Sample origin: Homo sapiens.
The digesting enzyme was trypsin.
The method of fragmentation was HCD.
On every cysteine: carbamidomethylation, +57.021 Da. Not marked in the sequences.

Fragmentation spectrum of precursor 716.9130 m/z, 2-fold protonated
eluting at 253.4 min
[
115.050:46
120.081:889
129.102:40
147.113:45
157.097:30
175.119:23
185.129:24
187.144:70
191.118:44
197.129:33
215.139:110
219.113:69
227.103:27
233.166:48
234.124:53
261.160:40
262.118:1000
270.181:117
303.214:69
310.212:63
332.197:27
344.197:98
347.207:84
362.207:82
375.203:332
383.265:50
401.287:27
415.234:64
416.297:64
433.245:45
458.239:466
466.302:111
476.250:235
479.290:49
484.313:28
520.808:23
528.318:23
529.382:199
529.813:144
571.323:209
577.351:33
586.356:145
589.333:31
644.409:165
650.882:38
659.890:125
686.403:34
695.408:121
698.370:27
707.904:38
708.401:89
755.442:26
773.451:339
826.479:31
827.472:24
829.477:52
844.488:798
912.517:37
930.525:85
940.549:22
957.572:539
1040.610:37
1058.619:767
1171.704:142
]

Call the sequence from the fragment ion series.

Precursor m/z 716.9130 at 2+ works out to 1431.811 Da neutral mass.

Beginning at water plus a proton (19.018), read the y ions from the C-terminus:
y1 147.113: +128.095 = K
y2 303.214: +156.101 = R
y3 416.297: +113.083 = L/I
y4 529.382: +113.085 = L/I
y5 644.409: +115.027 = D
y6 773.451: +129.042 = E
y7 844.488: +71.037 = A
y8 957.572: +113.084 = L/I
y9 1058.619: +101.047 = T
y10 1171.704: +113.085 = L/I
MH+ - last y ion: 261.11 = maybe F + N; order not shown

Start at 1.007 (a proton) and follow the b series from the N-terminus:
b ion 115.050: +114.043 = tentatively N, or G + G
b ion 262.118: +147.068 = F
b ion 375.203: +113.085 = L/I
b ion 476.250: +101.047 = T
b ion 589.333: +113.083 = L/I

These singly charged ions give only part of the sequence: <114.043>FLTLAEDLLRK. Read L as L or I.

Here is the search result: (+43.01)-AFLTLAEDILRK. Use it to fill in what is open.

114.043 Da is (+43.01)-A, whose residues add up to 114.043.
Total: 1431.809 Da calculated, 1431.811 Da from the precursor.

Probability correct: 99%
Explained peaks:
y1	147.11
y2	303.21
y3	416.30
y4	529.38
y5	644.41
y6	773.45
y7	844.49
y8	957.57
y8++	479.29
y9	1058.62
y9++	529.81
y10	1171.70
y10++	586.36
y11++	659.89
b1	115.05
b2	262.12
b3	375.20
b4	476.25
b5	589.33
y1-H2O	129.10
y6-H2O	755.44
y7-H2O	826.48
y8-NH3	940.55
y9-H2O	1040.61
y9-H2O++	520.81
y10-H2O++	577.35
y11-H2O++	650.88
b4-H2O	458.24
b5-H2O	571.32
a2	234.12
a3	347.21
prec-H2O++	707.90
prec-NH3++	708.40
internal LA	185.13
internal LT-CO	187.14
internal LT-H2O	197.13
internal LT	215.14
internal FL-CO	233.17
internal FL	261.16
internal FLT-H2O	344.20
internal FLT	362.21
imm. F	120.08